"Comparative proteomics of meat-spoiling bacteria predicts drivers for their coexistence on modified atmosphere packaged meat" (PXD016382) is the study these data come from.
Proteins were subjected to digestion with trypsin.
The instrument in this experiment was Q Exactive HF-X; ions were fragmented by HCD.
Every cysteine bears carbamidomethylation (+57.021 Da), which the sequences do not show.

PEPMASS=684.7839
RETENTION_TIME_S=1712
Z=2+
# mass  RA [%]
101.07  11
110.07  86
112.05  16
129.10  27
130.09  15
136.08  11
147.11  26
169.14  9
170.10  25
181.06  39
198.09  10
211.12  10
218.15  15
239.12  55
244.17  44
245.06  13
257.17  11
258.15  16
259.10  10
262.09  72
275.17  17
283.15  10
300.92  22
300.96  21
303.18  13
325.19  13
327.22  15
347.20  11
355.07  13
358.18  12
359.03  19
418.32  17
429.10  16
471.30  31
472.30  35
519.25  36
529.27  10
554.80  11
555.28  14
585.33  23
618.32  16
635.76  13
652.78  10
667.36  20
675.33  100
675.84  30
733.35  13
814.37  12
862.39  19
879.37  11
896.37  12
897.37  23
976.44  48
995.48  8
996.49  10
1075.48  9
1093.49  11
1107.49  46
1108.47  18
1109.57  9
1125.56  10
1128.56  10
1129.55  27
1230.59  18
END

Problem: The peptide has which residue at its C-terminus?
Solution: It is lysine (K).

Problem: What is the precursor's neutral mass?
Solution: The neutral mass is 1367.553 Da, from (m/z − 1.00728) × 2.

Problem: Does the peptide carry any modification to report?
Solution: Yes. The peptide carries the following: oxidation on M2.

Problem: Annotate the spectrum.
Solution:
129.10  y1-H2O
130.09  y1-NH3
147.11  y1
198.09  b2-CH4SO
218.15  y2
245.06  b2-NH3
262.09  b2
347.20  y3
358.18  y7-H2O++
519.25  y5
618.32  y6
652.78  p-CH4SO++
733.35  y7
862.39  y8
976.44  y9
1107.49  y10

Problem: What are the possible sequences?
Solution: NM[+15.9949]MNEDVGDEAK
Certainty: firm, 99%

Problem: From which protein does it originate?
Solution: Putative Alpha/beta family hydrolase (BTBSAS_10164, A0A2X0Q735, Brochothrix thermosphacta), residues 228 to 239; the same sequence is also encoded elsewhere (other genes: 1).

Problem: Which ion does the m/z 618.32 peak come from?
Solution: At m/z 618.32 the ion is y6, which denotes the last 6 residues (VGDEAK), charge 1+.

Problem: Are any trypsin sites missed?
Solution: None present.